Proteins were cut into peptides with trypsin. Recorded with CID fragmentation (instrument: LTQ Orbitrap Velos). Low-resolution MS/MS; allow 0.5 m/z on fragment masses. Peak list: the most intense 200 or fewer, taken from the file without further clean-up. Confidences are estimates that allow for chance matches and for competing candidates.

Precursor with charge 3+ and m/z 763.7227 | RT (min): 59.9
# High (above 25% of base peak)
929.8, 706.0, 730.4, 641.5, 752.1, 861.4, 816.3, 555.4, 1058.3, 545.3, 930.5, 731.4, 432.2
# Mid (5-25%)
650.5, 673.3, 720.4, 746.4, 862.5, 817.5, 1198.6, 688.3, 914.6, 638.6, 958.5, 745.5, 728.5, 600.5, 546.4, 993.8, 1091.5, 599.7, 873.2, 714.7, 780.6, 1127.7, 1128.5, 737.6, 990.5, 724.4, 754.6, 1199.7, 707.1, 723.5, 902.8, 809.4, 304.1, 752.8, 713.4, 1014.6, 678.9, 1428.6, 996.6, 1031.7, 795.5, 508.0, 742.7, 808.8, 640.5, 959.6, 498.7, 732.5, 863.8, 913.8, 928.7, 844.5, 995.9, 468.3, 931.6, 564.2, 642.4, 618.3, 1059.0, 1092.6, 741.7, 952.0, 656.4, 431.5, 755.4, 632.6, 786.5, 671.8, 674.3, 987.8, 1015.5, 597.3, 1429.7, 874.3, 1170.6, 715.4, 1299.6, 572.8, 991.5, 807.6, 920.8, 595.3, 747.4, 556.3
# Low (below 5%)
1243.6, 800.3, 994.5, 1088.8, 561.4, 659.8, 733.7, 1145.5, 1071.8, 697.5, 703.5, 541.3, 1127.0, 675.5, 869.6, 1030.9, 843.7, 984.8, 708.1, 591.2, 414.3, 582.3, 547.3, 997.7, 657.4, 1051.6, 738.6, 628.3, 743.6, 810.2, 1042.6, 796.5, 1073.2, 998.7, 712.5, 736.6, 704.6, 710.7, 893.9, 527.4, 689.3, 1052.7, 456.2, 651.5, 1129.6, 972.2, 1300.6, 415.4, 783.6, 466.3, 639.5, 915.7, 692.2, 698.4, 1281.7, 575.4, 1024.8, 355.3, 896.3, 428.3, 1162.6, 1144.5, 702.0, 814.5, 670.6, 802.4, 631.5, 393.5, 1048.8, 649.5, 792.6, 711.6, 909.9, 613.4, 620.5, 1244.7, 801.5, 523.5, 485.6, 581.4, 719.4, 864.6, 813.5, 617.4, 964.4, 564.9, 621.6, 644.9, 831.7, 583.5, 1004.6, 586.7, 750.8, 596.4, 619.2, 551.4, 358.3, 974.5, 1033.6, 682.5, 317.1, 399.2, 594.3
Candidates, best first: {"IPSAVGYQPTLATEMGQLQER": 0.99}
Modifications: none
Matched intensity: 51%
Cleavages seen: 15 of 20
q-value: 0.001
Measured neutral mass: 2288.146 Da
Fragment assignments: 304.1 is y2; 432.2 is y3; 468.3 is b5; 508.0 is b10²⁺; 545.3 is y4; 546.4 is y4+i; 555.4 is b11-H2O²⁺; 599.7 is b12²⁺; 638.6 is y11²⁺; 641.5 is b13-H2O²⁺; 650.5 is b13²⁺; 673.3 is y5; 674.3 is y5+i; 688.3 is b7; 689.3 is b7+i; 706.0 is b14-H2O²⁺; 728.5 is y13-H2O²⁺; 730.4 is y6; 731.4 is y6+i; 737.6 is y13²⁺; 780.6 is b15²⁺; 808.8 is b16²⁺; 816.3 is b8; 861.4 is y7; 862.5 is y7+i; 873.2 is b17²⁺; 929.8 is b18²⁺; 990.5 is y8; 991.5 is y8+i; 993.8 is b19²⁺; 996.6 is y18²⁺; 1014.6 is b10; 1015.5 is b10+i; 1058.3 is b20²⁺; 1091.5 is y9; 1092.6 is y9+i; 1127.7 is b11; 1162.6 is y10; 1198.6 is b12; 1199.7 is b12+i; 1299.6 is b13; 1300.6 is b13+i; 1428.6 is b14; 1429.7 is b14+i